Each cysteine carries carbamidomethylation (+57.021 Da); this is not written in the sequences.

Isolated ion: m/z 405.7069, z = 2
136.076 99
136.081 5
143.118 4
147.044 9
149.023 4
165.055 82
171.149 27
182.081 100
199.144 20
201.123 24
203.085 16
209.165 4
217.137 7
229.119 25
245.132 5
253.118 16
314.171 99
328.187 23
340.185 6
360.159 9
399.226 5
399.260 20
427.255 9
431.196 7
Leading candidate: VVDLMAY
Match confidence: almost certain
PTMs: none | Formula: C37H59N7O11S | Monoisotopic mass: 809.3993 Da | Mass error: -0.1 ppm | Intensity explained: 81% | Cleavage: one end was not made by the enzyme | Residues whose order the peaks leave open: none
Ion assignments:
182.081 y1
253.118 y2
199.144 b2
314.171 b3
427.255 b4
171.149 a2
399.260 a4
201.123 DL-CO internal
203.085 MA internal
217.137 LM-CO internal
229.119 DL internal
245.132 LM internal
328.187 VDL internal
360.159 DLM internal
431.196 DLMA internal
136.076 imm(Y)

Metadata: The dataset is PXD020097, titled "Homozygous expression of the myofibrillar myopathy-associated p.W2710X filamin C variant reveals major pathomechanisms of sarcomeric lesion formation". The origin of the sample is Mus musculus. Sample details: material: soleus muscle fiber sarcoplasm, laser-microdissected; extract: tryptic digest. The enzyme used for digestion was trypsin. The spectra were recorded on Q Exactive.